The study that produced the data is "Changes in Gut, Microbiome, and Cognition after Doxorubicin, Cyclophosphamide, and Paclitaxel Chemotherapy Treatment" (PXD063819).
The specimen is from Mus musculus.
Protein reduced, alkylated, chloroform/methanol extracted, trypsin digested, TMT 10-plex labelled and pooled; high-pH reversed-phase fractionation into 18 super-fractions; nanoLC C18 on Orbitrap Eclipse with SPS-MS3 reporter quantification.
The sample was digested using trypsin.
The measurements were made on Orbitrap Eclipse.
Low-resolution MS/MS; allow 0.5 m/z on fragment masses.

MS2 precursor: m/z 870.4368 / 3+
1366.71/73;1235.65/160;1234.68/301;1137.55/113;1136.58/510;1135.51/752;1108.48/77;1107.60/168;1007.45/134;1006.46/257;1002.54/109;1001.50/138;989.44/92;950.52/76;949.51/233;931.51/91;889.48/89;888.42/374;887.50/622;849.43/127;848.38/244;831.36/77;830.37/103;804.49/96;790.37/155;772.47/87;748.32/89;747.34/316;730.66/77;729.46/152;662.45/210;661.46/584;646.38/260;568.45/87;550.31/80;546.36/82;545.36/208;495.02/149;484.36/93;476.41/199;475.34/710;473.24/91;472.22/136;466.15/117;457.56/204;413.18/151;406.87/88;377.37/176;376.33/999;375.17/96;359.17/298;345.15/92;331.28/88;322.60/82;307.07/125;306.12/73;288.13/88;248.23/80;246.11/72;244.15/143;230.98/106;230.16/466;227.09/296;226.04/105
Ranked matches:
#1 (+229.16)-EWTTTTGEVMNENPEWVK(+229.16) 99%
Theoretical neutral mass: 2608.2885 Da
Precursor mass error: +0.0 ppm
Cleavages seen: 15 of 17
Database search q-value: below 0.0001
Protein: Soluble calcium-activated nucleotidase 1 (Cant1, Q8VCF1)
Protein positions: 234-251
Taxon: Mus musculus
Neutral mass: 2608.289 Da
Fragment matches: 331.28 [a1 or y3²⁺]; 359.17 [b1]; 376.33 [y1]; 377.37 [y1 iso1]; 475.34 [y2]; 476.41 [y2 iso1]; 545.36 [b2]; 546.36 [b2 iso1]; 568.45 [b8²⁺]; 646.38 [b3]; 661.46 [y3]; 662.45 [y3 iso1]; 747.34 [b4]; 748.32 [b4 iso1]; 772.47 [y4-H2O]; 790.37 [y4]; 830.37 [b5-H2O]; 848.38 [b5]; 849.43 [b5 iso1]; 887.50 [y5]; 888.42 [y5 iso1]; 931.51 [b6-H2O]; 949.51 [b6]; 950.52 [b6 iso1]; 1001.50 [y6]; 1002.54 [y6 iso1]; 1006.46 [b7]; 1007.45 [b7 iso1]; 1135.51 [b8]; 1136.58 [b8 iso1]; 1234.68 [b9]; 1235.65 [b9 iso1]